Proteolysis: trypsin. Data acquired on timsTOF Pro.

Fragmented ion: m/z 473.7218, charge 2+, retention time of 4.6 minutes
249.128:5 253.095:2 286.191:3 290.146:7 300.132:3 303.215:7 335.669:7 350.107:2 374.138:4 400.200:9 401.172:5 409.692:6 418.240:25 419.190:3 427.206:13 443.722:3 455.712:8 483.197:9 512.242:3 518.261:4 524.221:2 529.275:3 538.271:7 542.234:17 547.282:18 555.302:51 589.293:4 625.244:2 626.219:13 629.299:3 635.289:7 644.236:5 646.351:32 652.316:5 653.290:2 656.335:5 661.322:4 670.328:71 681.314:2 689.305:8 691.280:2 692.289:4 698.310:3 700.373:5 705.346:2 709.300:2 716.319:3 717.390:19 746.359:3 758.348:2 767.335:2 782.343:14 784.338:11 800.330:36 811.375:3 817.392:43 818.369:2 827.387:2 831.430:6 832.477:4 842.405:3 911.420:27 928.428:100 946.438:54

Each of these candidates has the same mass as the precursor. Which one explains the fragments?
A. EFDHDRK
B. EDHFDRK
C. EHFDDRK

Candidate A: EFDHDRK. Matching b and y ions: 8 for A, 5 for B and 5 for C.

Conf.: near certain
Marked peaks: [(303.215, "y2"), (418.240, "y3"), (555.302, "y4"), (670.328, "y5"), (335.669, "y5^2"), (817.392, "y6"), (644.236, "b5"), (800.330, "b6"), (286.191, "y2-NH3"), (538.271, "y4-NH3"), (652.316, "y5-H2O"), (653.290, "y5-NH3"), (400.200, "y6-H2O^2"), (374.138, "b3-H2O"), (626.219, "b5-H2O"), (249.128, "a2"), (946.438, "p"), (524.221, "internal DHDR")]
Apparently also in the isolation window: NNAVEDRK (2+), giving b3 300.132, y4 547.282, y5 646.351, y6 717.390, y7 831.430